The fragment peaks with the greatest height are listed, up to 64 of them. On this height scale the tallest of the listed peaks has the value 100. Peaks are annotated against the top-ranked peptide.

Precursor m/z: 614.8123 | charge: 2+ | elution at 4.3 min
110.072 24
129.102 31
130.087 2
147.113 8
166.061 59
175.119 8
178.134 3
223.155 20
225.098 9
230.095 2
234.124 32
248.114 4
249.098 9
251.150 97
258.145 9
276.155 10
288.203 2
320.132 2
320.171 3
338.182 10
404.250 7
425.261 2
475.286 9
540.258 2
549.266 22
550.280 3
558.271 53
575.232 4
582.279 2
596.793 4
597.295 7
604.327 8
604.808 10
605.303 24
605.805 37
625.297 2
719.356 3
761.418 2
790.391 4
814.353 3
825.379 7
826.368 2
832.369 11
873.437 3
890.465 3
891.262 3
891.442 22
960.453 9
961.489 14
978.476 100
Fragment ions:
* 147.113 = y1 +K
* 276.155 = y2 +E
* 404.250 = y3 +K
* 475.286 = y4 +A
* 604.327 = y5 +E
* 719.356 = y6 +D
* 790.391 = y7 +A
* 891.442 = y8 +T
* 978.476 = y9 +S
* 558.271 = y10++ +H
* 251.150 = b2 +IH
* 338.182 = b3 +S
* 625.297 = b6 +TAD
* 825.379 = b8 +EA
* 129.102 = y1-H2O
* 130.087 = y1-NH3
* 258.145 = y2-H2O
* 873.437 = y8-H2O
* 960.453 = y9-H2O
* 549.266 = y10-H2O++
* 320.171 = b3-H2O
* 223.155 = a2
* 597.295 = a6
* 605.805 = precursor-H2O++
* 225.098 = int HS
* 110.072 = immonium H
Peptide call: IHSTADEAKEK (prob. 0.99)
Formula: C51H85N15O20; Calculated monoisotopic mass: 1227.6095 Da; Error: +0.4 ppm; Intensity explained: 71%; Bonds covered: 10 of 10; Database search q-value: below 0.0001; Measured neutral mass: 1227.610 Da; Order not shown by the fragments: none

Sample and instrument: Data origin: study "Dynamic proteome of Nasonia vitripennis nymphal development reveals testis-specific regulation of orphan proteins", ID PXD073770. The sample comes from Nasonia vitripennis. The proteins underwent trypsin digestion. Spectrometer: Q Exactive HF.